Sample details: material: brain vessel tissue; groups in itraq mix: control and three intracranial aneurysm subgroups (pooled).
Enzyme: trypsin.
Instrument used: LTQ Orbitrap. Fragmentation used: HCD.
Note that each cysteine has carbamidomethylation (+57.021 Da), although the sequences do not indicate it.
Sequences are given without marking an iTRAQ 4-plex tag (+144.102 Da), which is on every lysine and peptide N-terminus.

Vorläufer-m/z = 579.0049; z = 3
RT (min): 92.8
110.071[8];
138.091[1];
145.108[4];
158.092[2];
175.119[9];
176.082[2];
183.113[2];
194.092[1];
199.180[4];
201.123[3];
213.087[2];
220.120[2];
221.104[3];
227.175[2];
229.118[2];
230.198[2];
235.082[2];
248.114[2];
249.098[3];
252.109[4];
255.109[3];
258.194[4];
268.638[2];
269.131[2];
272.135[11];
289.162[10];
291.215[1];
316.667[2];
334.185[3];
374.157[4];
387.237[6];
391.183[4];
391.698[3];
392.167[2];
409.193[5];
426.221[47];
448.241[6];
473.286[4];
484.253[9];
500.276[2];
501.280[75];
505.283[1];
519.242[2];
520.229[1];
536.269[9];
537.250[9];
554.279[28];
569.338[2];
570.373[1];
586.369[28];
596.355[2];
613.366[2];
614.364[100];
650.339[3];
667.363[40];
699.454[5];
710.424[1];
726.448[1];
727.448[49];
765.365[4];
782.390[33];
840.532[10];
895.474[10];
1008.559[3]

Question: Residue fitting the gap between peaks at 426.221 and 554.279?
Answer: The two peaks differ by 128.058; this matches glutamine (Q), residue mass 128.059.

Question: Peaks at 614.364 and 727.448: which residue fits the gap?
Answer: The match is leucine or isoleucine (L/I): gap 113.084, residue mass 113.084.

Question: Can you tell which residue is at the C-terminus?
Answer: Arginine (R)

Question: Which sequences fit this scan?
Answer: LENLLLLDLQHNR
ID confidence: 99%
Also possible: n/a

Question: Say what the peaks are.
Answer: 175.12 -> y1; 289.16 -> y2; 426.22 -> y3; 554.28 -> y4; 667.36 -> y5; 334.19 -> y5 2+; 782.39 -> y6; 391.70 -> y6 2+; 895.47 -> y7; 448.24 -> y7 2+; 1008.56 -> y8; 258.19 -> b1; 387.24 -> b2; 501.28 -> b3; 614.36 -> b4; 727.45 -> b5; 840.53 -> b6; 158.09 -> y1-NH3; 272.14 -> y2-NH3; 409.19 -> y3-NH3; 536.27 -> y4-H2O; 537.25 -> y4-NH3; 269.13 -> y4-NH3 2+; 650.34 -> y5-NH3; 765.37 -> y6-NH3; 484.25 -> b3-NH3; 596.36 -> b4-H2O; 710.42 -> b5-NH3; 230.20 -> a1; 473.29 -> a3; 586.37 -> a4; 699.45 -> a5; 199.18 -> internal-LL-CO; 201.12 -> internal-LD-CO; 227.18 -> internal-LL; 229.12 -> internal-LD; 252.11 -> internal-HN; 110.07 -> Imm-H; 145.11 -> whole tag

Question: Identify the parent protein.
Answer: Prolargin (PRELP, P51888), residues 194 to 206.

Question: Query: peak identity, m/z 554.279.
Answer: At m/z 554.279 the ion is y4, which denotes the last 4 residues (QHNR), charge 1+.

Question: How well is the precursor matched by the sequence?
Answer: The calculated value is m/z 579.0043, and the resulting error is +1.1 ppm.